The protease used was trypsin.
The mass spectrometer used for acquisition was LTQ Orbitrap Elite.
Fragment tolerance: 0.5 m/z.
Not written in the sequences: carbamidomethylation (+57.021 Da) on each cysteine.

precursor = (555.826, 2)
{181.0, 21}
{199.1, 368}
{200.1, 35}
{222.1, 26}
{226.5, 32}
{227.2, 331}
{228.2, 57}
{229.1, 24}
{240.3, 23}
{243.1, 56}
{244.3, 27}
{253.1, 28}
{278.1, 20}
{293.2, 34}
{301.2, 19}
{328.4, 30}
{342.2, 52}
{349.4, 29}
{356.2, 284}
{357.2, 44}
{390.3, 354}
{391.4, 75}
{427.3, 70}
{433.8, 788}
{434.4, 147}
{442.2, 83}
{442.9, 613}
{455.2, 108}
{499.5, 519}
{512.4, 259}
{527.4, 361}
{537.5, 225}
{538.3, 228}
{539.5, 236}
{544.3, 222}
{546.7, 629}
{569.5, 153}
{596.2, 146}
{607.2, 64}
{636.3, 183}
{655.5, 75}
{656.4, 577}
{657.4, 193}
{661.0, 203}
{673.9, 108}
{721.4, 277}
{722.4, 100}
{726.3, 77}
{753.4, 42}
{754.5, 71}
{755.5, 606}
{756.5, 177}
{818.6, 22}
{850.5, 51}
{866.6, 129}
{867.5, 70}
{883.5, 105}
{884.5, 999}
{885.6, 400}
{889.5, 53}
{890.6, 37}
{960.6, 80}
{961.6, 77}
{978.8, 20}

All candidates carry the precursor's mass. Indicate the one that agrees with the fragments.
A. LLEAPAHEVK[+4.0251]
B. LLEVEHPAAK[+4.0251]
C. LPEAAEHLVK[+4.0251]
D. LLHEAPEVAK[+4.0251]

Option B. Totals of matched b and y ions: 9 for A, 17 for B, 2 for C and 8 for D.

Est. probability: 99%
Annotated peaks:
* 222.1 = y2
* 293.2 = y3
* 390.3 = y4
* 527.4 = y5
* 656.4 = y6
* 755.5 = y7
* 884.5 = y8
* 442.9 = y8 2+
* 499.5 = y9 2+
* 227.2 = b2
* 356.2 = b3
* 455.2 = b4
* 721.4 = b6
* 818.6 = b7
* 889.5 = b8
* 960.6 = b9
* 866.6 = y8-H2O
* 199.1 = a2
* 328.4 = a3
* 427.3 = a4
* 546.7 = precursor-H2O 2+
* 357.2 = b3 iso1
* 391.4 = y4 iso1
* 657.4 = y6 iso1
* 722.4 = b6 iso1
* 756.5 = y7 iso1
* 885.6 = y8 iso1
* 890.6 = b8 iso1